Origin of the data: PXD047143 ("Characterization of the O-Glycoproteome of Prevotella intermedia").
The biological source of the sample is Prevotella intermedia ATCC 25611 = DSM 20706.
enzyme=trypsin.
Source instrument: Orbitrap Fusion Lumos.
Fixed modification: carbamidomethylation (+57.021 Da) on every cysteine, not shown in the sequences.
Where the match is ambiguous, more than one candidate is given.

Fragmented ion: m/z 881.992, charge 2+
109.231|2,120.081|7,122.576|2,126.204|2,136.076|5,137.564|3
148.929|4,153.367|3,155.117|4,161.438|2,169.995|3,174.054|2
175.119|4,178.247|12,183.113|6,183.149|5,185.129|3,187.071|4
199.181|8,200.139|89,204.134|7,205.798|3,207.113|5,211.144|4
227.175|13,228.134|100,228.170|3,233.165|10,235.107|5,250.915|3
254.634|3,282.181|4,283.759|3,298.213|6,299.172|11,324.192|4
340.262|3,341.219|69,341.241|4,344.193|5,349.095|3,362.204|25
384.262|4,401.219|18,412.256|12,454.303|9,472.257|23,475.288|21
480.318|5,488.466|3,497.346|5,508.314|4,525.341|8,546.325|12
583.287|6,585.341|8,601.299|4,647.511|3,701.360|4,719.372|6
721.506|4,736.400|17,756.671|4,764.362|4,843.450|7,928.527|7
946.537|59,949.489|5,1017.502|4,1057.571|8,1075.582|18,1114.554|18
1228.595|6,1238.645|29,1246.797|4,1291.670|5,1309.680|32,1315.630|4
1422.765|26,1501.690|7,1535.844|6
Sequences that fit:
1. NIILAYEPIW(kyn)AIGTGK	probable, 90%
Mods: oxidation to kynurenine on W10 | Elemental formula: C83H131N19O23 | Organism: Prevotella intermedia | Neutral mass: 1761.969 Da | Stretches of unproven order: N1-I2, P8-I9, G13-T14, G15-K16
Annotation: 136.08 is imm. Y; 183.15 is PI-CO internal; 185.13 is LA internal; 199.18 is II-CO internal; 200.14 is a2; 204.13 is y2; 207.11 is AY-CO internal; 211.14 is PI internal; 227.18 is II internal; 228.13 is b2; 235.11 is AY internal; 298.21 is ILA internal; 324.19 is b3-NH3; 340.26 is IIL internal; 341.22 is b3; 344.19 is y4-H2O; 362.20 is y4; 401.22 is PIW(kyn) internal; 454.30 is b4; 472.26 is PIW(kyn)A internal; 475.29 is y5; 497.35 is a5; 508.31 is b5-NH3; 525.34 is b5; 546.33 is y6; 585.34 is PIW(kyn)AI internal; 719.37 is y7-NH3; 736.40 is y7; 928.53 is y9-H2O; 946.54 is y9; 1057.57 is y10-H2O; 1075.58 is y10; 1238.65 is y11; 1291.67 is y12-H2O; 1309.68 is y12; 1422.77 is y13; 1535.84 is y14